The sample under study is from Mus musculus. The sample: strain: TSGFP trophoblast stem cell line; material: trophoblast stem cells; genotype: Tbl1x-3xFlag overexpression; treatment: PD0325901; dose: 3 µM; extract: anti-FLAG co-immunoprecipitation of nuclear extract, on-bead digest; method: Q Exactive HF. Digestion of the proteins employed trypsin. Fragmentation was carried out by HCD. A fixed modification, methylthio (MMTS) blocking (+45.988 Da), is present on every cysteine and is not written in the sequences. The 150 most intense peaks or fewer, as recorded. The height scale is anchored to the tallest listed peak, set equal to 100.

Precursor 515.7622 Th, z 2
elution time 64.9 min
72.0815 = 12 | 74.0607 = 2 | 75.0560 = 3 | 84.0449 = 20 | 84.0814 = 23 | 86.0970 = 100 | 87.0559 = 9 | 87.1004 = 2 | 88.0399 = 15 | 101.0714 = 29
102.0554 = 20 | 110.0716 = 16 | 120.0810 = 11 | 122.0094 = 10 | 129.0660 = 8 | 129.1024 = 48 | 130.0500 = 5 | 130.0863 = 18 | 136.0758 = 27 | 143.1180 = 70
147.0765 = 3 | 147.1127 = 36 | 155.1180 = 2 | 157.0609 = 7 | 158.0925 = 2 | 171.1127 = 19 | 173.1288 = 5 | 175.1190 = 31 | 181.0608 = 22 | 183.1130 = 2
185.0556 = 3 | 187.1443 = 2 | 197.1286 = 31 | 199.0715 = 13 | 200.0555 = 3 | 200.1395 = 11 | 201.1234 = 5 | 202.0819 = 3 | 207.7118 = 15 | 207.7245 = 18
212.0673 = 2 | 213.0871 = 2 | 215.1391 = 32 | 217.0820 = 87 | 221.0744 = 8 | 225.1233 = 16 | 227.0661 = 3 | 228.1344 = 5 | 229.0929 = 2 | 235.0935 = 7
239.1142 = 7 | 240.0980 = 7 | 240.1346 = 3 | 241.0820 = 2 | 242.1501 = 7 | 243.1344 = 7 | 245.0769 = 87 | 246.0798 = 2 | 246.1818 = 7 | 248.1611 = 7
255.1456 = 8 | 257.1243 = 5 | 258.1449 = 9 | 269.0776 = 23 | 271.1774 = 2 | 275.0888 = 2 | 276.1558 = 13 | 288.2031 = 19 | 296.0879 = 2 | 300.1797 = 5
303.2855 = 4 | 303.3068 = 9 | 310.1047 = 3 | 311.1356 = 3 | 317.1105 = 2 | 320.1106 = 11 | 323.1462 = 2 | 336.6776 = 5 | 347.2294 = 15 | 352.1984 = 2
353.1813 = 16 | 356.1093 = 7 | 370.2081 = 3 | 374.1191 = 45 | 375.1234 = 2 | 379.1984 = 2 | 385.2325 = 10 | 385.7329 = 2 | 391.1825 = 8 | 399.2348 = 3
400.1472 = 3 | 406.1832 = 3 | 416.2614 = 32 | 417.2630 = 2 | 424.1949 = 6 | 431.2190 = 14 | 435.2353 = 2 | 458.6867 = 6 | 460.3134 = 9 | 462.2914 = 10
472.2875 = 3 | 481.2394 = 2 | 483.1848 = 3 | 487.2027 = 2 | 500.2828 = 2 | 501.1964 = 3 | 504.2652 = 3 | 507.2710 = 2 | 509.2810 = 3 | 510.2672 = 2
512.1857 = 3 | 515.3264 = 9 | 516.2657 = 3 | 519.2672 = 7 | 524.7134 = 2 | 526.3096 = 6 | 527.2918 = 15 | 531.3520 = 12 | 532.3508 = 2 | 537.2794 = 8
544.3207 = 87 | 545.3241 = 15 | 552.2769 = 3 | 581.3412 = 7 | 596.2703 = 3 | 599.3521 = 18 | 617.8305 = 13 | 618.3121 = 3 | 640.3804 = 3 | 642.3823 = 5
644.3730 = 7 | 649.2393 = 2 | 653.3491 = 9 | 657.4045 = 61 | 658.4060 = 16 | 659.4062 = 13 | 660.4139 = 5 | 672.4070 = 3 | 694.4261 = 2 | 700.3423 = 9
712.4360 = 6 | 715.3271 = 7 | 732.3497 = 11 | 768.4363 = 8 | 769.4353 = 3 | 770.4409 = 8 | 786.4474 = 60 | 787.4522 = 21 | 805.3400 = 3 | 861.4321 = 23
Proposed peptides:
* DEEIQQLR - near certain, 99%
Modifications: none
Elemental formula: C42H71N13O17
Mass error: +0.7 ppm
Intensity explained: 45%
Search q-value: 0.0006
Protein match: Unconventional myosin-XVIIIa (Myo18a, Q9JMH9)
Location: 1256-1263
Order not shown by the fragments: D1-E2
Ion assignments:
y1	175.1190
y2	288.2031
y3	416.2614
y4	544.3207
y5	657.4045
y6	786.4474
b2	245.0769
b3	374.1191
b4	487.2027
y1-NH3	158.0925
y2-NH3	271.1774
y3-NH3	399.2348
y4-H2O	526.3096
y4-NH3	527.2918
y5-NH3	640.3804
y6-H2O	768.4363
b2-H2O	227.0661
b3-H2O	356.1093
a1	88.0399
a2	217.0820
internal IQQ	370.2081
imm E-H2O	84.0449
imm L/I	86.0970
imm Q	101.0714
imm E	102.0554
imm L/I iso1	87.1004
b2 iso1	246.0798
b3 iso1	375.1234
y3 iso1	417.2630
y4 iso1	545.3241
y5 iso1	658.4060
y5 iso2	659.4062
y5 iso3	660.4139
y6-H2O iso1	769.4353
y6 iso1	787.4522
Likely co-fragmented peptide: GICIHTLTK (2+, m/z 516.27): y1 147.1127, b2 171.1127, y2 248.1611, b3 320.1106, y4 462.2914, y5 599.3521, y6 712.4360, y7 861.4321